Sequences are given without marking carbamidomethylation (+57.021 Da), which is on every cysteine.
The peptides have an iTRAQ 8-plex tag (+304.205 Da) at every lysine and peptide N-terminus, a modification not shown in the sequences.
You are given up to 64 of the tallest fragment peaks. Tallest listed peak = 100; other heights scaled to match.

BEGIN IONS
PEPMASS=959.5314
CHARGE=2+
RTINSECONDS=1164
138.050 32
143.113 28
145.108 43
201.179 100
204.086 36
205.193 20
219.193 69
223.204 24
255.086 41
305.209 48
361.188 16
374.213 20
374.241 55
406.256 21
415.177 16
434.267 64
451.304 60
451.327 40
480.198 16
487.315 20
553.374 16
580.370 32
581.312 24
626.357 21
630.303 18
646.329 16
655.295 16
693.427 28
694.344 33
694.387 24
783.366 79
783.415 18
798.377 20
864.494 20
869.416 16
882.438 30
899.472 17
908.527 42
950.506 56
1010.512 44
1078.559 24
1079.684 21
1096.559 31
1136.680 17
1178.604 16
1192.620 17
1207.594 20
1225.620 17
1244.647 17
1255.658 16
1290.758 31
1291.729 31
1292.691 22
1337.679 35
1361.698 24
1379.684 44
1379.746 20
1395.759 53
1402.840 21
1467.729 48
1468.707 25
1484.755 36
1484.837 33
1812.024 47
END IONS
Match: EFSDVQSQIEK
Certainty: almost certain
Elemental formula: C70[13C]14H136N20[15N]2O28
Precursor mass error: +9.3 ppm
Order not fixed by the main ion series: E1-F2, S3-V5, S7-Q8
Fragment ions: a(1) = 406.256; y(1) = 451.327; y(2) = 580.370; b(2) = 581.312; b(5) = 882.438; y(5) = 908.527; parent-H2O^2 = 950.506; b(6) = 1010.512; b(8)-H2O = 1207.594; b(8) = 1225.620; b(10) = 1467.729

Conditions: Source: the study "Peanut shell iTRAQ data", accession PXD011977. Species: Arachis hypogaea. Conditions of this sample: run type: fraction series; material: shell; extract: high-pH reversed-phase peptide fraction; itraq channels: mixed treatment conditions. The proteins were cleaved with trypsin. Data were collected on TripleTOF 5600.